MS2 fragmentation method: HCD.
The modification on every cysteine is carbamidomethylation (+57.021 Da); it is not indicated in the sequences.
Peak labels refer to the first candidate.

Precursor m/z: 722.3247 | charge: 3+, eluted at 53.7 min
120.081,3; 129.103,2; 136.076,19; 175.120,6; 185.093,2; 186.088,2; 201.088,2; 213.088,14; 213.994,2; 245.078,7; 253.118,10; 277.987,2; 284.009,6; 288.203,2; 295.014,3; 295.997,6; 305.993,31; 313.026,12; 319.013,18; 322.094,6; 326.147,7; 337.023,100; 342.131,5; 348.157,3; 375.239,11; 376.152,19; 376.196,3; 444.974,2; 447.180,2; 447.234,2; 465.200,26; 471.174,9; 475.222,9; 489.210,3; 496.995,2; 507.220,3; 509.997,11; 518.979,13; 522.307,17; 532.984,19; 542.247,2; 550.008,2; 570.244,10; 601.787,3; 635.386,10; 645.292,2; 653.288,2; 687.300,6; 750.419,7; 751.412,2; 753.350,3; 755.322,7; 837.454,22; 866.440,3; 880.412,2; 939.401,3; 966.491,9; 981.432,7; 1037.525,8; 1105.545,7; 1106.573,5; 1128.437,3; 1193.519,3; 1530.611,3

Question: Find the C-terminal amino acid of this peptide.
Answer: Arginine, written R.

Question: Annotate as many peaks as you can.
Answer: 175.12 [y_1 +R], 288.20 [y_2 +I], 375.24 [y_3 +S], 522.31 [y_4 +F], 635.39 [y_5 +I], 750.42 [y_6 +D], 837.45 [y_7 +S], 966.49 [y_8 +E], 1037.53 [y_9 +A], 342.13 [b_3 +PED], 471.17 [b_4 +E], 570.24 [b_5 +V], 755.32 [b_7 +GQ], 1128.44 [b_10 +EDE], 542.25 [a_5], 120.08 [imm. F]

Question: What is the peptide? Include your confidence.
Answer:
1) PEDEVGQEDEAESDIFSIR - 0.98

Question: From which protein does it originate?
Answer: Complement component 1 Q subcomponent-binding protein, mitochondrial (C1QBP, Q07021), residues 189 to 207.

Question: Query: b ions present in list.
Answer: b3, b4, b5, b7 and b10.

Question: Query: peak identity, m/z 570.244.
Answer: The signal at m/z 570.244 corresponds to b_5, namely the first 5 residues (PEDEV), charge 1+.